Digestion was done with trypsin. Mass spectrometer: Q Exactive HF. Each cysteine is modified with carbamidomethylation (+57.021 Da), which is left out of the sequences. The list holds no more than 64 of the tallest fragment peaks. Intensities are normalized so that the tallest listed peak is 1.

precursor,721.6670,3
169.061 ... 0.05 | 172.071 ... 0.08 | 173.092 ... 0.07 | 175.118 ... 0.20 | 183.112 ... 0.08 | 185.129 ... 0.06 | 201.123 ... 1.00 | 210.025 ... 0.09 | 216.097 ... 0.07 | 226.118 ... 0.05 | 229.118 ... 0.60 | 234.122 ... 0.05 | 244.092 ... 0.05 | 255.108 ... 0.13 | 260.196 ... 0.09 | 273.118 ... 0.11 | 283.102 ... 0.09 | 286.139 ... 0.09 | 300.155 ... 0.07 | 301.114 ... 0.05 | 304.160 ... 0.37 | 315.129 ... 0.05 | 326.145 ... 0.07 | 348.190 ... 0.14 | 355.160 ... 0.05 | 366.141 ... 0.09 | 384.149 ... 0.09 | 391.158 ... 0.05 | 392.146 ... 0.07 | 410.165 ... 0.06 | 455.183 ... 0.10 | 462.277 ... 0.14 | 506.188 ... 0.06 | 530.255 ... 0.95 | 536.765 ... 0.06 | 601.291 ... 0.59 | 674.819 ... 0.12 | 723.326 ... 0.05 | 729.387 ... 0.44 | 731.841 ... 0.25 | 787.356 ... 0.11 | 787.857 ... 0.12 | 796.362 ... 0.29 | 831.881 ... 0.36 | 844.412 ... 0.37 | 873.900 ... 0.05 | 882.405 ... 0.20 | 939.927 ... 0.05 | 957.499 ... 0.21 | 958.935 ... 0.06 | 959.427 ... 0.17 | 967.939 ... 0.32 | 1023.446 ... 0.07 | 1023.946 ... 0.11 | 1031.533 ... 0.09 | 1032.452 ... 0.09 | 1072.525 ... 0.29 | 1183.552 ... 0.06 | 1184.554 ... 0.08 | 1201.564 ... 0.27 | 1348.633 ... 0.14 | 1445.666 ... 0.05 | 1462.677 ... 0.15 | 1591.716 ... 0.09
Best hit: VEGNTAENFEDIDKAPEER [99%]
Mods: none
Calculated mass: 2161.9764 Da
Error: +1.3 ppm
Share of listed intensity explained: 86%
Bond coverage: 17 of 18
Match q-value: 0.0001
Stretches of unproven order: P16-E17
Interpreted peaks: internal-GN = 172.071; internal-TA = 173.092; y1 = 175.118; a2 = 201.123; internal-NT = 216.097; b2 = 229.118; internal-EN = 244.092; internal-GNT-18 = 255.108; internal-GNT = 273.118; internal-EGN-18 = 283.102; b3 = 286.139; internal-EGN = 301.114; y2 = 304.160; internal-AEN = 315.129; internal-ENF = 391.158; internal-FED = 392.146; internal-NFED = 506.188; y4 = 530.255; y9(2+) = 536.765; y5 = 601.291; y11(2+) = 674.819; y12-17(2+) = 723.326; y6 = 729.387; y12(2+) = 731.841; y13-18(2+) = 787.356; y13-17(2+) = 787.857; y13(2+) = 796.362; y14(2+) = 831.881; y7 = 844.412; y15-17(2+) = 873.900; y15(2+) = 882.405; y8 = 957.499; y17-18(2+) = 958.935; y17-17(2+) = 959.427; y17(2+) = 967.939; y18-18(2+) = 1023.446; y18-17(2+) = 1023.946; y18(2+) = 1032.452; y9 = 1072.525; y10-18 = 1183.552; y10-18+i = 1184.554; y10 = 1201.564; y11 = 1348.633; y12 = 1462.677; y13 = 1591.716